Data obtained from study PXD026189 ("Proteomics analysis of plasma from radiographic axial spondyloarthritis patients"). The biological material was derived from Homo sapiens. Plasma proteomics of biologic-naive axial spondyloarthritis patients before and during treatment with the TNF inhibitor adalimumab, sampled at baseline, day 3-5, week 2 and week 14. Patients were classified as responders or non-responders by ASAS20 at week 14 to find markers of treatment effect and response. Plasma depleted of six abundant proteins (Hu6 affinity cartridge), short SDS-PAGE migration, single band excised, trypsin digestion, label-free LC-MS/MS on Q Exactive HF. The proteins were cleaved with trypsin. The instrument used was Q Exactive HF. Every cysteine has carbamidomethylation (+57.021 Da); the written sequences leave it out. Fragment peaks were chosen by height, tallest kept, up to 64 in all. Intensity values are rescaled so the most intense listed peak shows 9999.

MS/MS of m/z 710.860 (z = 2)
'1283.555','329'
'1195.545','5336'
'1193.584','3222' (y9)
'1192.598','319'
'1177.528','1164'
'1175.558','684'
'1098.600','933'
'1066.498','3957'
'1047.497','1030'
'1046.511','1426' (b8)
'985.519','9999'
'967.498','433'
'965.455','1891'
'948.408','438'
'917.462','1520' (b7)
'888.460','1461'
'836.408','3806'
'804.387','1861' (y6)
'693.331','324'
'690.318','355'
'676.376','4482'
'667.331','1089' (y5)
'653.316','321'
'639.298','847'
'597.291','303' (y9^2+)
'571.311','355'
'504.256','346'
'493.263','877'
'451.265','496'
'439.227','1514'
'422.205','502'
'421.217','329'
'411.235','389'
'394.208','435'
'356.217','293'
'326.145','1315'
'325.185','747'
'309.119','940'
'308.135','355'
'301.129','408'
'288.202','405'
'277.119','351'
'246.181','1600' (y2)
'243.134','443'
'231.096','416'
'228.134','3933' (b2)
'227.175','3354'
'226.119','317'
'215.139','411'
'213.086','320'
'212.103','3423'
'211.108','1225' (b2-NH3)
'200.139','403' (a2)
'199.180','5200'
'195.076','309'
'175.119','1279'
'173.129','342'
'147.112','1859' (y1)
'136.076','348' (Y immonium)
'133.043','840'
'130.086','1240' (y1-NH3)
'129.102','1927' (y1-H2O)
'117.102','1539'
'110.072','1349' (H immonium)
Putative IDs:
1. VQFELHYQ[Deamidated]EVK: 0.95
Matched intensity: 26% | Cleavages seen: 7 of 10 | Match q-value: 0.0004 | Protein: Inter-alpha-trypsin inhibitor heavy chain H2 (ITIH2, P19823) | Taxon: Homo sapiens